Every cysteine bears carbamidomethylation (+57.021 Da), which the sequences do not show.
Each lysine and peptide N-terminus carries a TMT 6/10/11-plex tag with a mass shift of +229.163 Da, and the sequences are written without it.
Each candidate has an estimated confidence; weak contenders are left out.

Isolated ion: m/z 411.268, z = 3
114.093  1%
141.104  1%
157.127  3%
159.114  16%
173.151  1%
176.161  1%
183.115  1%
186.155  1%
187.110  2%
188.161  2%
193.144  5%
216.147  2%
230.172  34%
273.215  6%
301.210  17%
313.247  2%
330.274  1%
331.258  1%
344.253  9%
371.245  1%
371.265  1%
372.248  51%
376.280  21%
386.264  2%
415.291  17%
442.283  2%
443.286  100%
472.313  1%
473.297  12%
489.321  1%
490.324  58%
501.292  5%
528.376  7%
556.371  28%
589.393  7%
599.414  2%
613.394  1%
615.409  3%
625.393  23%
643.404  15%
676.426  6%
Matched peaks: b3+ (443.286), y2+ (490.324), b2+ (372.248), whole tag (230.172), b4+ (556.371), b5-H2O+ (625.393), y1+ (376.280), b1+ (301.210), a3+ (415.291), internal SV-CO (159.114), b5+ (643.404), y2-NH3+ (473.297), a2+ (344.253), y3+ (589.393), a4+ (528.376), y4+ (676.426), a1+ (273.215), a5+ (615.409), internal SV (187.110), y2-H2O+ (472.313)
Top candidate: AAAISVNK - 99%
Mods: only the fixed ones; Monoisotopic mass: 1230.7702 Da; Backbone bonds with an ion: 7 of 7; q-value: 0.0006; Measured neutral mass: 1230.782 Da

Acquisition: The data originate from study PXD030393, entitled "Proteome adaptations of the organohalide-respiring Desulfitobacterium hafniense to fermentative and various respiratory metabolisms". The sample is from Desulfitobacterium hafniense DCB-2. Proteins were digested with trypsin. Instrument and fragmentation method: Orbitrap Fusion Lumos, HCD.